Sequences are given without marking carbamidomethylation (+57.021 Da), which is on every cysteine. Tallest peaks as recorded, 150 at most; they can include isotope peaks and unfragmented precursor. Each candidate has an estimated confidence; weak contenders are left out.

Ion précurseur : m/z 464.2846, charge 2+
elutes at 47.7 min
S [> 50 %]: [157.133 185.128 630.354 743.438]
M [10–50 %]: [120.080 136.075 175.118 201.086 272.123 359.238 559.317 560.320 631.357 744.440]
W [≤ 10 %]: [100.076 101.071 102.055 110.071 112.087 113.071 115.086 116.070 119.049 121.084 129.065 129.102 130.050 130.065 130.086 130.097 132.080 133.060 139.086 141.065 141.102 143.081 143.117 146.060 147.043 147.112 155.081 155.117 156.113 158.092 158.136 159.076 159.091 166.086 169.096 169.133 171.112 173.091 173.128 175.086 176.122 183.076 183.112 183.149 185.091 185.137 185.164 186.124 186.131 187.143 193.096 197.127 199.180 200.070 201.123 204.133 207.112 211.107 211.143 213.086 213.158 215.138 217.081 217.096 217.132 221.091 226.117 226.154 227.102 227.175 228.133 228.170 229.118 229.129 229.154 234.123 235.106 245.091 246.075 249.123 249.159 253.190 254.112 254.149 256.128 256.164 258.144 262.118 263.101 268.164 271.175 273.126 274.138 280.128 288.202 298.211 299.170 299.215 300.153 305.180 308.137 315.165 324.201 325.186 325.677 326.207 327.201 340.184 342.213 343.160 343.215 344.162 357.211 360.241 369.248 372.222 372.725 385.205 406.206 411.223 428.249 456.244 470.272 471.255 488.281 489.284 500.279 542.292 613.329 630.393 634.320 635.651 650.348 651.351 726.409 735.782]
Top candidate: AIIAAEAIR
Confidence: 0.99
Elemental formula: C41H74N12O12
Calculated monoisotopic mass: 926.5549 Da
Explained intensity: 72%
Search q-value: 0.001
Precursor neutral mass: 926.555 Da
Ion assignments: 175.12 -> y1 | 288.20 -> y2 | 359.24 -> y3 | 488.28 -> y4 | 559.32 -> y5 | 630.35 -> y6 | 743.44 -> y7 | 372.22 -> y7^2+ | 185.13 -> b2 | 298.21 -> b3 | 369.25 -> b4 | 158.09 -> y1-17 | 271.18 -> y2-17 | 342.21 -> y3-17 | 470.27 -> y4-18 | 471.26 -> y4-17 | 542.29 -> y5-17 | 613.33 -> y6-17 | 726.41 -> y7-17 | 157.13 -> a2 | 115.09 -> int AA-28 | 143.08 -> int AA | 173.09 -> int AE-28 | 183.08 -> int AE-18 | 199.18 -> int II-28 | 201.09 -> int AE | 227.18 -> int II | 254.11 -> int AAE-18 | 256.16 -> int IAA | 272.12 -> int AAE | 343.16 -> int AAEA | 385.21 -> int IAAE | 102.06 -> imm(E) | 112.09 -> imm(R-17) | 158.14 -> a2 iso1 | 176.12 -> y1 iso1 | 273.13 -> int AAE iso1 | 299.22 -> b3 iso1 | 343.22 -> y3-17 iso1 | 344.16 -> int AAEA iso1 | 360.24 -> y3 iso1 | 372.73 -> y7^2+ iso1 | 489.28 -> y4 iso1 | 560.32 -> y5 iso1 | 631.36 -> y6 iso1 | 744.44 -> y7 iso1

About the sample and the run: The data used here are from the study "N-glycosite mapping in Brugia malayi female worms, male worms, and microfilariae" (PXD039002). The sample originates from Brugia malayi. Experimental condition: material: microfilariae; time: microfilariae; treatment: PNGase F deglycosylation in 18O water; extract: total tryptic peptides (no enrichment). Proteins were subjected to digestion with trypsin. For these measurements the instrument was Q Exactive and fragmentation was done by HCD.